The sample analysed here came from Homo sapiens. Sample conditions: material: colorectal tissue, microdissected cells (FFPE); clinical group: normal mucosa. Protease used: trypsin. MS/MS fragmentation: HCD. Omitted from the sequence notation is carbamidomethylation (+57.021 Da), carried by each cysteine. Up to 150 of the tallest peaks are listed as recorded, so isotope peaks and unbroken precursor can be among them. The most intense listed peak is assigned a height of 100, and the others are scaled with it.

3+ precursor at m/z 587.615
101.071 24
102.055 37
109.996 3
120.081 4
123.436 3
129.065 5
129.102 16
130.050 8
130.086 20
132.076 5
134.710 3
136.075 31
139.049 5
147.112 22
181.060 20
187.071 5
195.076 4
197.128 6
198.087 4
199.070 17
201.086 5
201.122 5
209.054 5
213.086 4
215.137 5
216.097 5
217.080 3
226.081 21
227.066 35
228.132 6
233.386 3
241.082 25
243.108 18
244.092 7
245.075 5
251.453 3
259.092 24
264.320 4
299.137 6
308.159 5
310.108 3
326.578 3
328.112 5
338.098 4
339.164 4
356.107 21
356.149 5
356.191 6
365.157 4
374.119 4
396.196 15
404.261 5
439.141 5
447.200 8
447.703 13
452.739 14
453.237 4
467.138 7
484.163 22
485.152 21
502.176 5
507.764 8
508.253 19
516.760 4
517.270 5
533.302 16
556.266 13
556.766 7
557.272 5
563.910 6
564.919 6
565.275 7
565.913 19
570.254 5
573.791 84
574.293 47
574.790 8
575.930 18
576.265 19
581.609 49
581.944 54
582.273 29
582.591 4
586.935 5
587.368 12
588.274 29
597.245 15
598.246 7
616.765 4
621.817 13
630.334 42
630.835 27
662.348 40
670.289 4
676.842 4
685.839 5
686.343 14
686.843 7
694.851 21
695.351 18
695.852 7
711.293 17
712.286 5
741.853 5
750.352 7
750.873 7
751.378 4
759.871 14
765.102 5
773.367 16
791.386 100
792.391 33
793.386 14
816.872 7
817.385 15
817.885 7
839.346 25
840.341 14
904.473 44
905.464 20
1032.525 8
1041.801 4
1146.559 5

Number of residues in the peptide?
A total of 14 residues.

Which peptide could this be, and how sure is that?
1) QDEEINQIEEERTK	99%

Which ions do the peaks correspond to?
791.386 (y6); 573.791 (y9^2+); 581.944 (precursor-H2O^3+ isotope); 581.609 (precursor-H2O^3+); 574.293 (y9^2+ isotope); 904.473 (y7); 630.334 (y10^2+); 662.348 (y5); 102.055 (immonium E); 227.066 (b2-NH3); 792.391 (y6 isotope); 582.273 (precursor-H2O^3+ 2nd isotope); 630.835 (y10^2+ isotope); 241.082 (internal-EE-H2O); 839.346 (b7-H2O); 101.071 (a1); 259.092 (internal-EE); 147.112 (y1); 484.163 (b4-H2O); 694.851 (y11^2+); 226.081 (b2-H2O); 485.152 (b4-NH3); 356.107 (b3-NH3); 130.086 (y1-NH3); 508.253 (y8-NH3^2+); 243.108 (internal-NQ); 695.351 (y11^2+ isotope); 711.293 (b6-H2O); 129.102 (y1-H2O); 533.302 (y4); 773.367 (y6-H2O); 396.196 (y6^2+); 597.245 (b5-H2O); 686.343 (y11-NH3^2+); 452.739 (y7^2+); 621.817 (y10-NH3^2+); 574.790 (y9^2+ 2nd isotope); 507.764 (y8-H2O^2+); 1032.525 (y8); 695.852 (y11^2+ 2nd isotope); 686.843 (y11-NH3^2+ isotope); 598.246 (b5-H2O isotope); 244.092 (b2); 565.275 (y9-NH3^2+); 356.191 (internal-INQ); 228.132 (internal-IN); 245.075 (internal-DE); 1146.559 (y9); 685.839 (y11-H2O^2+); 404.261 (y3); 502.176 (b4); 216.097 (a2); 374.119 (internal-DEE); 453.237 (y7^2+ isotope); 217.080 (internal-DE-CO)

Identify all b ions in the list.
b2 and b4.

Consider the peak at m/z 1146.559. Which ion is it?
m/z 1146.559 = y9; the last 9 residues (NQIEEERTK), charge 1+.

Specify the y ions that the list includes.
y1, y3, y4, y5, y6, y7, y8, y9, y10 and y11.

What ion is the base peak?
That's y6 at m/z 791.386, in other words the last 6 residues (EEERTK), charge 1+.